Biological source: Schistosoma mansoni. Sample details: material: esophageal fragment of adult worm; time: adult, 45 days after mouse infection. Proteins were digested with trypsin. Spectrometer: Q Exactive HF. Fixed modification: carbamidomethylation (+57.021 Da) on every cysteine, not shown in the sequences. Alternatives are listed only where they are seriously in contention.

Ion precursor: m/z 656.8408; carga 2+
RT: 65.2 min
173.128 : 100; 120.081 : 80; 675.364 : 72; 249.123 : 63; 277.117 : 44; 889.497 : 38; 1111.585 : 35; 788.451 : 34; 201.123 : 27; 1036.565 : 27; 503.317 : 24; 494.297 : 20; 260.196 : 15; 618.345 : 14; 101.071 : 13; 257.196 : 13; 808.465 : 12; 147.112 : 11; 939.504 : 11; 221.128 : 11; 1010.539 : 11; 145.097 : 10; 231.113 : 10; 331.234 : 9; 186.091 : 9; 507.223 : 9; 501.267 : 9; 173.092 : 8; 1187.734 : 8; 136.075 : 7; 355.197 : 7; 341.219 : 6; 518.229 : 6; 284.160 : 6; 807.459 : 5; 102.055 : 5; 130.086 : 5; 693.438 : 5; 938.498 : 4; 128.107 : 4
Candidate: FEFTIGN[Deamidated]GSVIK (99%)
Modified residues: deamidation on N7
Molecular formula: C61H93N13O19
Precursor mass error: -3.1 ppm
Explained intensity: 55%
Bonds covered: 8 of 11
Order not fixed by the main ion series: F1-E2, G8-V10
Fragment matches:
mz,ion
147.112,y1
260.196,y2
503.317,y5
618.345,y6
675.364,y7
788.451,y8
889.497,y9
1036.565,y10
277.117,b2
130.086,y1-NH3
507.223,b4-H2O
249.123,a2
102.055,immonium E
120.081,immonium F